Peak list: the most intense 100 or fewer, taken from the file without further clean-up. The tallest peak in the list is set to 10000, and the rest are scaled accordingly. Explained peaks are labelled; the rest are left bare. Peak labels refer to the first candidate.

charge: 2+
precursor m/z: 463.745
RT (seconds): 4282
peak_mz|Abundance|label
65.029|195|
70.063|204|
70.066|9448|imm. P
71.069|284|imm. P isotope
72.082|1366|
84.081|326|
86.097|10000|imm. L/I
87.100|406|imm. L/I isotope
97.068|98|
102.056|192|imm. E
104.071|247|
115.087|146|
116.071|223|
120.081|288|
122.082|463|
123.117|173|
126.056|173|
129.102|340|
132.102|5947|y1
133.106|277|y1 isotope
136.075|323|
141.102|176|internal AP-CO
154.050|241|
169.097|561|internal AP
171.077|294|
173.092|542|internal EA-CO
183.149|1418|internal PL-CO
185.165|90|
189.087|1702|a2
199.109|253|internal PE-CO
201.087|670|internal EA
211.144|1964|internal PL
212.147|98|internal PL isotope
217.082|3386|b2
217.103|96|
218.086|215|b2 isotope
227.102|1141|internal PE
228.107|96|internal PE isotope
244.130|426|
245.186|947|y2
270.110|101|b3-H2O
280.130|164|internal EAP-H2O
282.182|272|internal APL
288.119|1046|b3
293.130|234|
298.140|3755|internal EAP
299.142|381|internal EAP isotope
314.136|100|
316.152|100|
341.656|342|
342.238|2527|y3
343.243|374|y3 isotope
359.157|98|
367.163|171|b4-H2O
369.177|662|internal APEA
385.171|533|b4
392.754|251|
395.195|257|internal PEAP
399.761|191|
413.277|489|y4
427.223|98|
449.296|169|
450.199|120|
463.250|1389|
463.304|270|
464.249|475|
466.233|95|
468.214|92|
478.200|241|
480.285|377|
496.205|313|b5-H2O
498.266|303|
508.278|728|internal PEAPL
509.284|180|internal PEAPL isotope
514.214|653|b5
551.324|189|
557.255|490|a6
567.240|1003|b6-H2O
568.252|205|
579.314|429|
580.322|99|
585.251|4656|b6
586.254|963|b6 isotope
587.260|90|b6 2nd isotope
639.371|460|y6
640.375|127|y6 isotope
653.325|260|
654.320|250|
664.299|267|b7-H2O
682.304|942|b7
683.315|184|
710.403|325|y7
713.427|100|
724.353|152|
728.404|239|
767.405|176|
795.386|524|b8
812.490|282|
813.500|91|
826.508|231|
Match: SEAPEAPLL
Reliability: high
Mods: none | Chemical formula: C41H67N9O15 | Protein: Zinc finger protein 296 (ZNF296, Q8WUU4) | Stretches of unproven order: S1-E2

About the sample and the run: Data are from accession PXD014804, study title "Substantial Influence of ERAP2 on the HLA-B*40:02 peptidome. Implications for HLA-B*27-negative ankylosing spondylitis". The sample under study is from Homo sapiens. Experimental condition: strain: HMy2.C1R transfected with HLA-B*40:02; material: B lymphoblastoid cells; extract: HLA class I-bound peptides (W6/32 immunoaffinity, acid elution). Digestion enzyme: none used. Instrument and fragmentation method: Q Exactive, HCD.